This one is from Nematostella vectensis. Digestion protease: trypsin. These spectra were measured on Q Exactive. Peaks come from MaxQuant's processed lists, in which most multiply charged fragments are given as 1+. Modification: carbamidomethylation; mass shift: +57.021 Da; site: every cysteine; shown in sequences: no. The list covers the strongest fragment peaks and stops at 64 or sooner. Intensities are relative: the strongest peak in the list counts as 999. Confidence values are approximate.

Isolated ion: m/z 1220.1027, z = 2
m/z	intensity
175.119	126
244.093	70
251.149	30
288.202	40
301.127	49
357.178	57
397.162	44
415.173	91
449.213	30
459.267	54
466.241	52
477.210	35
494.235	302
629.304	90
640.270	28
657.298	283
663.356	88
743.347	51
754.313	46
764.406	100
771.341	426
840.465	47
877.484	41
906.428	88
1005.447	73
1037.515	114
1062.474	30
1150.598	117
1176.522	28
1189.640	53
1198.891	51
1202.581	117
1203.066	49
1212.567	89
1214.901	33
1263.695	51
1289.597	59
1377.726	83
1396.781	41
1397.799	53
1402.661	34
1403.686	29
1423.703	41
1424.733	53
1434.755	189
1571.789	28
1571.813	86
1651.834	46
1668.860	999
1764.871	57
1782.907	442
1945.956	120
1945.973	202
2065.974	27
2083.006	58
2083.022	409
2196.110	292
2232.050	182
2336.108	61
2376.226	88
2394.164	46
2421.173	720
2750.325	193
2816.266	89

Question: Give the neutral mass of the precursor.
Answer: Subtract 1.00728 from the m/z and multiply the result by 2: 2438.191 Da.

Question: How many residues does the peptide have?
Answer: It has 21 residues.

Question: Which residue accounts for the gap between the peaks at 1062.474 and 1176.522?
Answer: For a gap of 114.048, the match is asparagine (N), with residue mass 114.043.

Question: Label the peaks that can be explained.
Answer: 175.119 [y1], 288.202 [y2], 459.267 [y4], 663.356 [y6], 764.406 [y7], 877.484 [y8], 1037.515 [y9], 1150.598 [y10], 1263.695 [y11], 1377.726 [y12], 1434.755 [y13], 1571.813 [y14], 1668.860 [y15], 1782.907 [y16], 1945.973 [y17], 2083.022 [y18], 2196.110 [y19], 244.093 [b2], 357.178 [b3], 494.235 [b4], 657.298 [b5], 771.341 [b6], 1005.447 [b8], 1062.474 [b9], 1176.522 [b10], 1289.597 [b11], 1651.834 [y15-NH3], 1764.871 [y16-H2O], 2065.974 [y18-NH3], 477.210 [b4-NH3], 640.270 [b5-NH3], 754.313 [b6-NH3], 466.241 [a4], 629.304 [a5], 743.347 [a6], 251.149 [internal IH], 301.127 [internal HY], 415.173 [internal HYN]

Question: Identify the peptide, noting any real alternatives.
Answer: NEIHYNPHGNILCLTGFGNLR
How sure: 99%